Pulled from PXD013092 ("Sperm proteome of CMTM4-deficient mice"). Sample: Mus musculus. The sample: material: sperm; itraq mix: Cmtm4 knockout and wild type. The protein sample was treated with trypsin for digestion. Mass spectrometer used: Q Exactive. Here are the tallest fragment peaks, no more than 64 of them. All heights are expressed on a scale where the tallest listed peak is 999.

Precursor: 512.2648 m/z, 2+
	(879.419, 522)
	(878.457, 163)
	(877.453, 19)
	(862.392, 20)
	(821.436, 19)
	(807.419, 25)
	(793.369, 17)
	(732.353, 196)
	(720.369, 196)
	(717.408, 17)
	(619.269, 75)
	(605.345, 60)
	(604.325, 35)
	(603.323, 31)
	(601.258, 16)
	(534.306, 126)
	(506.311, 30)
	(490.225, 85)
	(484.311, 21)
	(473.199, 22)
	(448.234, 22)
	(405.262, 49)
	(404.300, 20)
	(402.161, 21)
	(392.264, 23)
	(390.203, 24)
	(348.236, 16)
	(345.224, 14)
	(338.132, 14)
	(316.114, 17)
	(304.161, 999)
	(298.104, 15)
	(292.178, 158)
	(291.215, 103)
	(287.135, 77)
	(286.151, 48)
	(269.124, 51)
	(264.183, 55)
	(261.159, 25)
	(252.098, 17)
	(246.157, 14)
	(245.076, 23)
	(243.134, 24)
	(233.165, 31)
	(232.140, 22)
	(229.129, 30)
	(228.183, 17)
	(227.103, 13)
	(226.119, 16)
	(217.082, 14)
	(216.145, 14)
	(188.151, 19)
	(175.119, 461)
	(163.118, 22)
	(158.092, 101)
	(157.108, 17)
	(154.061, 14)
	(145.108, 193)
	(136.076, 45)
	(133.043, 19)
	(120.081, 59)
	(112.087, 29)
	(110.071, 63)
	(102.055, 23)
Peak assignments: y2 (304.161), y1 (175.119), b5 (720.369), y6 (732.353), intact tag (145.108), b1 (292.178), b3 (534.306), y1-NH3 (158.092), y4 (490.225), y2-NH3 (287.135), y5 (619.269), b4 (605.345), imm F (120.081), a1 (264.183), b2 (405.262), y2-H2O (286.151), a3 (506.311), imm R-NH3 (112.087), int LE (243.134), int DE (245.076), imm E (102.055), y4-NH3 (473.199), y3-NH3 (402.161), y1-H2O (157.108), int EAD (316.114), y5-H2O (601.258), int EAD-H2O (298.104), int DE-CO (217.082)
ID: [iTRAQ4plex]-FLEADER
Confidence in the match: confident, 99%
Other contenders: nothing close
Molecular formula: C42[13C]3H70N11[15N]O15 | Calculated monoisotopic mass: 1022.5155 Da | Share of listed intensity explained: 67% | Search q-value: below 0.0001 | Neutral mass: 1022.515 Da | Order not fixed by the main ion series: none